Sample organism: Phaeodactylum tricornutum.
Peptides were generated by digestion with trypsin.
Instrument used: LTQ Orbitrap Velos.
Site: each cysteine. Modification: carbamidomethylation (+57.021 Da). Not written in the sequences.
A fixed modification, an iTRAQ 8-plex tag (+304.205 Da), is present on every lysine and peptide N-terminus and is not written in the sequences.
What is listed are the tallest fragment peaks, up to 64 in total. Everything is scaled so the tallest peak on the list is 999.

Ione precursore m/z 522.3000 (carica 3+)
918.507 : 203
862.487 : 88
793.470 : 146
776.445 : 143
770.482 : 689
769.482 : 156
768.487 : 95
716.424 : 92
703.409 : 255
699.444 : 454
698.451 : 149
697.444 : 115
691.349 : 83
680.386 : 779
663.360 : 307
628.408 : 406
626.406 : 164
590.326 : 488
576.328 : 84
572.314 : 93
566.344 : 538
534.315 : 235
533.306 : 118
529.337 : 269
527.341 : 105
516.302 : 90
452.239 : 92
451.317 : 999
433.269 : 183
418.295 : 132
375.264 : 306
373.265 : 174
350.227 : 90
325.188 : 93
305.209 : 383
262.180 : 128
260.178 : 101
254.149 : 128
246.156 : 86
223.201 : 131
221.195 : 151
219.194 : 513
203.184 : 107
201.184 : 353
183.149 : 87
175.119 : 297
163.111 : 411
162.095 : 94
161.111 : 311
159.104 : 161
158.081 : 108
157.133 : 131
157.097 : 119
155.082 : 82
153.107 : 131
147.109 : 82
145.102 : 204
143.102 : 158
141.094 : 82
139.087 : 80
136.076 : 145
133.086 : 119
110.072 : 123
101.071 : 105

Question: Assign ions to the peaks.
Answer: imm. Q 101.071; y1 175.119; b1 433.269; y10²⁺ 516.302; y5 533.306; b2 534.315; y6-H2O 572.314; y6 590.326; y7 703.409; b4-H2O 716.424; b5 862.487; y9 918.507

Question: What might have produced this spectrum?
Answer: QTLSQLGSALSR (confidence 99%)

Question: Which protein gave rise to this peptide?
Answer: S1 motif domain-containing protein (PHATRDRAFT_47879, B7G582), residues 1293 to 1304.